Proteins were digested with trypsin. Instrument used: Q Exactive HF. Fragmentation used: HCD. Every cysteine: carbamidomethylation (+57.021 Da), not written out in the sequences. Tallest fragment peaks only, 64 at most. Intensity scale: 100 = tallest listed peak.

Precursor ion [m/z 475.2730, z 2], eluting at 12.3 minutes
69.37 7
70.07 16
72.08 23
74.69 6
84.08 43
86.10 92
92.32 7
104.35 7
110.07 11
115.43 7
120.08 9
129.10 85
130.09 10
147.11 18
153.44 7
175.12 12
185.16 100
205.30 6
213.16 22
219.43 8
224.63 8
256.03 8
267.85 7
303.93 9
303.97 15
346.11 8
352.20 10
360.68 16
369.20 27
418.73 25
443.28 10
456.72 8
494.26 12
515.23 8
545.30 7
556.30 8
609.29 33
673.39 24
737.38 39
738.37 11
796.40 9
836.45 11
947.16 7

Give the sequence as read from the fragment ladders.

The precursor m/z of 475.2730 at charge 2+ translates to a neutral mass of 948.531 Da.

The y series is read from the C-terminus and starts from water plus a proton (19.018):
y1 147.11: +128.09 = K
y(n) 494.26: +347.15 = an unassigned stretch
y(n) 609.29: +115.03 = D
y(n) 737.38: +128.09 = K
y(n) 836.45: +99.07 = V
Last y ion to whole peptide (MH+): 113.09 = L/I

What the steps support is LVKD(347.15 Da)K; they leave the rest open. Each L may be isoleucine.

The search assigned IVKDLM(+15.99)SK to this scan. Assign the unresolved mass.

347.15: LM(+15.99)S, 347.151 by calculation
Calculated mass 948.531 Da; observed 948.531 Da.

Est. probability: 99%
Peak labels:
72.08,immonium V
84.08,immonium K-NH3
86.10,immonium L/I
129.10,y1-H2O
130.09,y1-NH3
147.11,y1
185.16,a2
213.16,b2
360.68,y6-NH3²⁺
369.20,y6²⁺
418.73,y7²⁺
443.28,prec-CH4SO²⁺
494.26,y4
609.29,y5
673.39,y6-CH4SO
737.38,y6
836.45,y7